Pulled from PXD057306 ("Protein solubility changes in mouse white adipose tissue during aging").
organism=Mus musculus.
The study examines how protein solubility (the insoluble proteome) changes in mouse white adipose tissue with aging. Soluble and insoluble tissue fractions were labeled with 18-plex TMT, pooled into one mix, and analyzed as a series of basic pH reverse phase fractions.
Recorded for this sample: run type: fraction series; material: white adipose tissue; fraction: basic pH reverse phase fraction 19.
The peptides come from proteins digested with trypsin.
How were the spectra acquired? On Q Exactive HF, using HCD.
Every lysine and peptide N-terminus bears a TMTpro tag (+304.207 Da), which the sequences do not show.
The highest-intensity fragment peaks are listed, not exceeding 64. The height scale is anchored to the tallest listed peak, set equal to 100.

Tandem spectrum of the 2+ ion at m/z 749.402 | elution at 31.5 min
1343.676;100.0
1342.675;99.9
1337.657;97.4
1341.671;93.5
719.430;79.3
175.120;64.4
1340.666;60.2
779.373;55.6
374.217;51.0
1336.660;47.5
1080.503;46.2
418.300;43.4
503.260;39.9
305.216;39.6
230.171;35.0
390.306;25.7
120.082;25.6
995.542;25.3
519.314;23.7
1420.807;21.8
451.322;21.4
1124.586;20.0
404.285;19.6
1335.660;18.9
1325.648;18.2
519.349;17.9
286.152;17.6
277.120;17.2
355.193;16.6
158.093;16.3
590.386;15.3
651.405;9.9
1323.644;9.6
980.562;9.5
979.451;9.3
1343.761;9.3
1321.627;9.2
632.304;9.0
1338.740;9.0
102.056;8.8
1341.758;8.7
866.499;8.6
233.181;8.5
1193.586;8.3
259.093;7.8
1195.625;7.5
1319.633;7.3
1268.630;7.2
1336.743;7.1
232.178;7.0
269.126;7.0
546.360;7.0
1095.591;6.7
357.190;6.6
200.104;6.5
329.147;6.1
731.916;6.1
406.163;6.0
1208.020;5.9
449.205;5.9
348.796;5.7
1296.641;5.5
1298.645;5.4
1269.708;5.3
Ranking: {"LTAEFEEAQR": "high, 99%"}
PTMs: only the fixed ones; Calculated mass: 1496.7796 Da; Matched intensity: 43%; Protein match: Ribosome-binding protein 1 (Rrbp1, Q99PL5); Protein's organism: Mus musculus; Order not shown by the fragments: none
Assignments:
1343.676;100.0 unknown
1342.675;99.9 unknown
1337.657;97.4 unknown
1341.671;93.5 unknown
719.430;79.3 b_4
175.120;64.4 y_1
1340.666;60.2 unknown
779.373;55.6 y_6
374.217;51.0 y_3
1336.660;47.5 unknown
1080.503;46.2 y_9
418.300;43.4 b_1
503.260;39.9 y_4
305.216;39.6 tag ion
230.171;35.0 unknown
390.306;25.7 a_1
120.082;25.6 immonium F
995.542;25.3 b_6
519.314;23.7 unknown
1420.807;21.8 unknown
451.322;21.4 unknown
1124.586;20.0 b_7
404.285;19.6 unknown
1335.660;18.9 unknown
1325.648;18.2 unknown
519.349;17.9 b_2
286.152;17.6 y_2-NH3
277.120;17.2 unknown
355.193;16.6 unknown
158.093;16.3 y_1-NH3
590.386;15.3 b_3
651.405;9.9 unknown
1323.644;9.6 unknown
980.562;9.5 unknown
979.451;9.3 y_8
1343.761;9.3 unknown
1321.627;9.2 unknown
632.304;9.0 y_5
1338.740;9.0 unknown
102.056;8.8 immonium E
1341.758;8.7 unknown
866.499;8.6 b_5
233.181;8.5 unknown
1193.586;8.3 unknown
259.093;7.8 unknown
1195.625;7.5 b_8
1319.633;7.3 unknown
1268.630;7.2 unknown
1336.743;7.1 unknown
232.178;7.0 unknown
269.126;7.0 unknown
546.360;7.0 unknown
1095.591;6.7 unknown
357.190;6.6 y_3-NH3
200.104;6.5 unknown
329.147;6.1 internal-EAQ
731.916;6.1 unknown
406.163;6.0 internal-EFE
1208.020;5.9 unknown
449.205;5.9 internal-TAEF
348.796;5.7 unknown
1296.641;5.5 unknown
1298.645;5.4 unknown
1269.708;5.3 unknown